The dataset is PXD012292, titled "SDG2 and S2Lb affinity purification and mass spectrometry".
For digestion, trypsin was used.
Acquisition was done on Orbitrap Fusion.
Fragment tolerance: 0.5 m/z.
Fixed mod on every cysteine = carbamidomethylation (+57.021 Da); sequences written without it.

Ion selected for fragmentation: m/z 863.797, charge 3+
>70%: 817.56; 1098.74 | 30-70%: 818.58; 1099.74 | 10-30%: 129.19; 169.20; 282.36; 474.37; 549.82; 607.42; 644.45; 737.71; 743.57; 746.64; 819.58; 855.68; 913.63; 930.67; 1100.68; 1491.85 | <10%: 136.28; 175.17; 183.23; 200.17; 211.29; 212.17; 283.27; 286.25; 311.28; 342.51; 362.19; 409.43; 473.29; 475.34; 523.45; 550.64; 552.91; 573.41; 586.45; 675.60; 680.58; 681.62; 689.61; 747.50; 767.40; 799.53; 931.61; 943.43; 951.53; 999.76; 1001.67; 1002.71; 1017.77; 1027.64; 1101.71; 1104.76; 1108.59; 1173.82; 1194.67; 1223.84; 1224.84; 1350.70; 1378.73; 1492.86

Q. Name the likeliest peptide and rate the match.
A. ESKPVYISISCNLPAIPLPTFSR (99%)

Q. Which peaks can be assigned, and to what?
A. 136.28 is imm(Y); 175.17 is y1; 523.45 is b5-H2O; 549.82 is y10²⁺; 552.91 is b10²⁺; 607.42 is y5; 737.71 is b13-H2O²⁺; 743.57 is y13²⁺; 746.64 is b13²⁺; 817.56 is y7 or b7; 913.63 is y8-NH3; 930.67 is y8; 931.61 is y8 iso1; 1001.67 is y9; 1002.71 is y9 iso1; 1017.77 is b9; 1098.74 is y10; 1099.74 is y10 iso1; 1104.76 is b10; 1378.73 is b12; 1491.85 is b13; 1492.86 is b13 iso1

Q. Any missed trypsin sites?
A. None were missed.

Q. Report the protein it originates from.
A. Pyruvate decarboxylase 2 (PDC2, Q9FFT4), residues 200 to 222; it is shared, with other genes numbering 2.

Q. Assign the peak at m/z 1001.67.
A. That peak, m/z 1001.67, is y9: the last 9 residues (AIPLPTFSR), charge 1+.